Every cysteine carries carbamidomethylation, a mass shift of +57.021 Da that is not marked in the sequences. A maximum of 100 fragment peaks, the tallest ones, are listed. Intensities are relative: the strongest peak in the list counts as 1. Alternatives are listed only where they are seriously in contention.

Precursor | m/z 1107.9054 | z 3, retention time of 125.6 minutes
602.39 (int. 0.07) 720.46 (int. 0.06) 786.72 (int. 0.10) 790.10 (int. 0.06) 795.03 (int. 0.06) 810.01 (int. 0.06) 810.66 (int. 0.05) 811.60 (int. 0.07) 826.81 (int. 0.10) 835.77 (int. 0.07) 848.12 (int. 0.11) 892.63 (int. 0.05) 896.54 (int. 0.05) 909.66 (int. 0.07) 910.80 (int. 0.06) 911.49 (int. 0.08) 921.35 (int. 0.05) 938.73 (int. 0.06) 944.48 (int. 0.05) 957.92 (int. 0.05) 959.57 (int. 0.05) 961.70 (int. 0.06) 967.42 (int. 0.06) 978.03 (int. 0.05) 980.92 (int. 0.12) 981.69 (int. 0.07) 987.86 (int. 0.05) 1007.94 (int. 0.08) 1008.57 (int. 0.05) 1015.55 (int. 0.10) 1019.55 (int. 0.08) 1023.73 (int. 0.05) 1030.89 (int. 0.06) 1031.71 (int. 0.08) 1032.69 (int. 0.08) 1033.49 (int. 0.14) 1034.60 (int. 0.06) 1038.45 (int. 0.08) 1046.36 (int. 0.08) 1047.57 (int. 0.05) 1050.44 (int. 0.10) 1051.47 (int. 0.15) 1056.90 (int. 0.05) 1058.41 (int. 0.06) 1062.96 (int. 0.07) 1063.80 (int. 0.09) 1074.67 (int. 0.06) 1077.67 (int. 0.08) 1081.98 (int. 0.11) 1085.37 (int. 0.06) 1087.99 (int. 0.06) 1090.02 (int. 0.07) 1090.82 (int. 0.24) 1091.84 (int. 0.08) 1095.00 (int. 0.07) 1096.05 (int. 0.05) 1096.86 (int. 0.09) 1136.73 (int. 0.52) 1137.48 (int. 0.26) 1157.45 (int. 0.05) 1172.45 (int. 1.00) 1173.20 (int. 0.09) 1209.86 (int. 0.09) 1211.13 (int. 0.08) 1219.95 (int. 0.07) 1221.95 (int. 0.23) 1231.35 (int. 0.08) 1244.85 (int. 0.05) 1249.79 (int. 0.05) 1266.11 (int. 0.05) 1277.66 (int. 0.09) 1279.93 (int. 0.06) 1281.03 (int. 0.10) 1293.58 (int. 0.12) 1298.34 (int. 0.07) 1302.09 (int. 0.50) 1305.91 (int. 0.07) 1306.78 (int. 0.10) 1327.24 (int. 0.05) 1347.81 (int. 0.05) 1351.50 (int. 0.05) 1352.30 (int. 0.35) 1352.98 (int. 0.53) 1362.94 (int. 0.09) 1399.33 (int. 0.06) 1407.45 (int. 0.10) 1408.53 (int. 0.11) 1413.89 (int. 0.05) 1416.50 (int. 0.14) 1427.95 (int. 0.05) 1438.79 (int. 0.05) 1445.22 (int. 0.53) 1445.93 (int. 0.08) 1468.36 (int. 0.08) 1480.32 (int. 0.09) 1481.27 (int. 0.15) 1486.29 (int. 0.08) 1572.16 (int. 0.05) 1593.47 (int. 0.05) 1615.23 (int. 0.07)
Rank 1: FTNAGQTCVAPDYILVHESVK(+8.01)DDLITALSK(+8.01)
Match probability: 99%
Other contenders: none found
PTMs: a heavy SILAC label on K21 and a heavy SILAC label on K30; Monoisotopic mass: 3320.6933 Da; Error: +0.3 ppm; Explained intensity: 39%; Neutral mass: 3320.694 Da
Peak identities: 1172.45 y21^2; 1445.22 y26^2; 1136.73 y20^2; 1302.09 y23^2; 1352.30 y24^2; 1221.95 y22^2; 1416.50 y25^2; 1033.49 b10-NH3; 1408.53 b13-NH3; 1407.45 y25-H2O^2 or b13-H2O; 786.72 y14^2; 1050.44 b10; 826.81 b15^2 or y15-H2O^2; 1480.32 y27^2; 720.46 b7; 1034.60 b10-NH3+i; 892.63 y16^2

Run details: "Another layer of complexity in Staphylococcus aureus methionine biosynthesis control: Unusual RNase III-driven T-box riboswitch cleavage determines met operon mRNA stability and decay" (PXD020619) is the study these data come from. The sample material stems from Staphylococcus aureus subsp. aureus str. Newman. Protease used: trypsin. Fragmentation was carried out by CID. Fragment m/z values are accurate only to about 0.5.